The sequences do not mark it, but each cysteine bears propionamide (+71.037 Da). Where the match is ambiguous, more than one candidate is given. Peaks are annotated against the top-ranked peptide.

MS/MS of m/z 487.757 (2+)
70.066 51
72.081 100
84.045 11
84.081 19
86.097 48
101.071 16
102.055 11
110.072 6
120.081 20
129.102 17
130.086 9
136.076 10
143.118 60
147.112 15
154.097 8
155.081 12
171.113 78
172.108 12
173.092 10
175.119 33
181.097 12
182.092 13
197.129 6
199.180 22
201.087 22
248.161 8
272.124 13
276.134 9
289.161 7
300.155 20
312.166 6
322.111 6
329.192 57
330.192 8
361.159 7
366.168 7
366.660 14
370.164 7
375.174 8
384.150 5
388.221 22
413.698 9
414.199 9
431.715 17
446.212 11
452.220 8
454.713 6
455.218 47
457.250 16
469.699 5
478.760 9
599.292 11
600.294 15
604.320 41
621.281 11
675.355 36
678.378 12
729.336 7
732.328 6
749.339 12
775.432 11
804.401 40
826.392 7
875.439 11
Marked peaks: 175.119 y1 | 329.192 y3 | 457.250 y4 | 604.320 y5 | 675.355 y6 | 804.401 y7 | 875.439 y8 | 171.113 b2 | 300.155 b3 | 312.166 y3-NH3 | 143.118 a2 | 155.081 PG internal | 173.092 AE-CO internal | 201.087 AE internal | 272.124 AEA internal | 276.134 FQ internal | 70.066 imm P | 72.081 imm V | 84.045 imm E-H2O | 101.071 imm Q | 102.055 imm E | 120.081 imm F
Candidate peptides:
1) VAEAFQPGR (near certain, 99%)
Modifications: none
Theoretical neutral mass: 973.4981 Da
Neutral mass: 973.499 Da

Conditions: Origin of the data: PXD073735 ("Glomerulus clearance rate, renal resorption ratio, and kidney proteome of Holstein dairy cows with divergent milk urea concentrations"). The origin of the sample is Bos taurus. Sample conditions: strain: German Holstein; material: kidney cortex and medulla; medium: total mixed ration, 15% crude protein. The peptides result from digestion with trypsin. Measured on Q Exactive HF.